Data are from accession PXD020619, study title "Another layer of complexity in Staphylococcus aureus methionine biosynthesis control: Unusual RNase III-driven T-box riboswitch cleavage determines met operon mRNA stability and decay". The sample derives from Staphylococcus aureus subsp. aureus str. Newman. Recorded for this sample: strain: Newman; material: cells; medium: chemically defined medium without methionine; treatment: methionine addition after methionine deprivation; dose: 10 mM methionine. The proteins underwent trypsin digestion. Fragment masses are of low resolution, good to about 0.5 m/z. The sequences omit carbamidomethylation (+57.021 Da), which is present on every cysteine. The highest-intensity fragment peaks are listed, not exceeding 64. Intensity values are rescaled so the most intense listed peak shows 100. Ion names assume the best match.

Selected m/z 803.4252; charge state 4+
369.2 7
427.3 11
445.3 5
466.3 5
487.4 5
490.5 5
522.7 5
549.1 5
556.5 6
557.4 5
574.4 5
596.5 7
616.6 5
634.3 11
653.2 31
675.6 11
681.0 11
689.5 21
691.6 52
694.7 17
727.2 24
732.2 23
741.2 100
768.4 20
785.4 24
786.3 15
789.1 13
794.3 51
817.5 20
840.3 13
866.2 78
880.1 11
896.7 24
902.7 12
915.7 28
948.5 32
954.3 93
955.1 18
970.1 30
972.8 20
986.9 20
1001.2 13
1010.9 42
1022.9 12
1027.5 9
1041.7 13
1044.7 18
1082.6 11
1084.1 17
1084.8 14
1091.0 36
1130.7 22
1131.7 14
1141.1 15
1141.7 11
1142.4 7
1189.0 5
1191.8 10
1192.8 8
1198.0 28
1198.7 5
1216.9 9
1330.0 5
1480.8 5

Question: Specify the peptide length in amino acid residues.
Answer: Residue count: 28.

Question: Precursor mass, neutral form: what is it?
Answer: Result 3209.672 Da; calc: (m/z − 1.00728) × 4.

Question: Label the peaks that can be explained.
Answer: y4 = 445.3, y5 +E = 574.4, y6 +D = 689.5, y7 +K = 817.5, y9 +NI = 1044.7, y10 +F = 1191.8, y10^2 = 596.5, y11^2 +I = 653.2, y15^2 = 866.2, y16^2 +V = 915.7, y17^2 +N = 972.8, y18^3 +H = 694.7, y25^3 = 948.5, y26^3 +D = 986.9, b3 +RPD = 369.2, b8 = 902.7, b10 +LD = 1130.7, b11^2 +H = 634.3, b12^2 +N = 691.6, b13 +V = 1480.8, b13^2 = 741.2, b15^2 +PT = 840.3, b16^2 +I = 896.7, b17^2 +D = 954.3, b18^2 +I = 1010.9, b19^2 +F = 1084.1, b20^2 +N = 1141.1, b21^2 +I = 1198.0, b23^3 +KD = 880.1, y5-H2O = 556.5, b10 isotope = 1131.7, y10 isotope = 1192.8

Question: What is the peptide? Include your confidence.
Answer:
#1 RPDLTFATLDHNVPTIDIFNIKDEIANK: 99%

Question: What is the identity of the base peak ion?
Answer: mz=741.2; ion=b13^2; description=the first 13 residues (RPDLTFATLDHNV), charge 2+

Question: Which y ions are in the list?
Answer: y4, y5, y6, y7, y9, y10, y11, y15, y16, y17, y18, y25 and y26.